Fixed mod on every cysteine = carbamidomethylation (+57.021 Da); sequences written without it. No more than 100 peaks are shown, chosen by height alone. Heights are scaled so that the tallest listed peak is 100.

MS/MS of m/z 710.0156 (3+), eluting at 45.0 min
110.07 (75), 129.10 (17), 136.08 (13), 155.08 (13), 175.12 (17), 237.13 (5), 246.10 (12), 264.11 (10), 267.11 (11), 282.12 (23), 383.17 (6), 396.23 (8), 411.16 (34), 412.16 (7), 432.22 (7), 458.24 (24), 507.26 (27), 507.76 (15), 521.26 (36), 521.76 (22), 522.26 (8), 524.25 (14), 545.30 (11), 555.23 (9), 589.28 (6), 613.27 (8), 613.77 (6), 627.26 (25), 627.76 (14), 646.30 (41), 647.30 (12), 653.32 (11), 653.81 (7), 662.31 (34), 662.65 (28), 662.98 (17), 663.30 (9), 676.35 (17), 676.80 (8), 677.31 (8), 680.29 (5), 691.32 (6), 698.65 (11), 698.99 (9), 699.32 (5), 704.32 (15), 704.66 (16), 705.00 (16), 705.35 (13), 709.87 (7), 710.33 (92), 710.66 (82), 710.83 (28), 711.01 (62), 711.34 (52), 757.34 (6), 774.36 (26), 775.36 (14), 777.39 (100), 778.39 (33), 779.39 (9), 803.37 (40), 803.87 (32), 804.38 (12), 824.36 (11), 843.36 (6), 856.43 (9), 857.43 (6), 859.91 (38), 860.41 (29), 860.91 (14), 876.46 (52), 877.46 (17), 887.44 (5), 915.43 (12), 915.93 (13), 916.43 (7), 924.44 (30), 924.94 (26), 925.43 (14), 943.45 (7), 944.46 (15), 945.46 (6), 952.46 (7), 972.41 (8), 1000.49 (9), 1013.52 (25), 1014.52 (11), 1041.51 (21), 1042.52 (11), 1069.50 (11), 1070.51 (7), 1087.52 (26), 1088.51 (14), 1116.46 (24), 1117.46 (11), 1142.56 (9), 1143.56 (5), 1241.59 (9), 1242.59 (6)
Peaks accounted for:
175.12 y1 +R
458.24 y4 +PGE
589.28 y5 +M
646.30 y6 +G
774.36 y7 +Q
887.44 y8 +L
944.46 y9 +G
1041.51 y10 +P
521.26 y10^2+
155.08 b2 +GP
856.43 b11
943.45 b12 +S
1000.49 b13 +G
1087.52 b14 +S
1241.59 b16 +PG
1069.50 b14-H2O
396.23 int(PGLQ)
521.76 y10^2+ M+1
522.26 y10^2+ M+2
647.30 y6 M+1
775.36 y7 M+1
945.46 y9 M+1
1042.52 y10 M+1
1070.51 b14-H2O M+1
1088.51 b14 M+1
1242.59 b16 M+1
Match: GPAGPPGPPGASGSPGLQGMPGER
Estimated confidence: 0.99
Modified residues: none
Monoisotopic mass: 2127.0167 Da
Explained intensity: 20%
Backbone bonds with an ion: 12 of 23
Protein match: Collagen alpha-1(III) chain (Col3a1, P08121)
Neutral mass: 2127.025 Da

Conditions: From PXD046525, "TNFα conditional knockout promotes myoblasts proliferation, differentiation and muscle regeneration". The sample analysed here came from Mus musculus. Sample conditions: material: primary myoblasts; genotype: floxed control (Tnf flox); time: 2 days differentiation; extract: nuclear protein fraction. Digestion protease: trypsin. MS instrument: Orbitrap Exploris 480 | fragmentation: HCD.